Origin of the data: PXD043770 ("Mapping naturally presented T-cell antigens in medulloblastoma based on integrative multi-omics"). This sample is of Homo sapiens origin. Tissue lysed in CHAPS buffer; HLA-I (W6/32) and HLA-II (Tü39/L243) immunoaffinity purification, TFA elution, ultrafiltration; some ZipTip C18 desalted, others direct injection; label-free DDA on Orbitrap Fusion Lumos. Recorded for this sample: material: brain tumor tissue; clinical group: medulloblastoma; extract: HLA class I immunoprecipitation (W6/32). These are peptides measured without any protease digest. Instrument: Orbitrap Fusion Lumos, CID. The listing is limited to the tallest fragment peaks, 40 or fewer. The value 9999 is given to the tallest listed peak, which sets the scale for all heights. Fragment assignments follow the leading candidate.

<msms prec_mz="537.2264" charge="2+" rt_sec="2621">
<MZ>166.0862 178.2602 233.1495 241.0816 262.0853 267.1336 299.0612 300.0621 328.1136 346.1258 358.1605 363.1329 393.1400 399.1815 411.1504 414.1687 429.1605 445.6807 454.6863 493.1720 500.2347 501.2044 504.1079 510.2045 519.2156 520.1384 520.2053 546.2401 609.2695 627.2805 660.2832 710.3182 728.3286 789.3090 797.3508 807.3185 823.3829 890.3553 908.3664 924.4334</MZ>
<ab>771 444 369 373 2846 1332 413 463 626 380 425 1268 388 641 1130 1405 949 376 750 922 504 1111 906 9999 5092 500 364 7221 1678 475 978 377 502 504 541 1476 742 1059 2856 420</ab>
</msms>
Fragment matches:
908.3664,b8
807.3185,b7
414.1687,y3
267.1336,y2
890.3553,b8-H2O
660.2832,b6
166.0862,y1
789.3090,b7-H2O
Proposed peptide: SELSDQM[+15.9949]TF
Posterior probability: 0.90
Alternative assignments: none close
Chemical formula: C44H68N10O19S; Calculated mass: 1072.4383 Da; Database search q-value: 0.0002; Residues whose order the peaks leave open: S1-Q6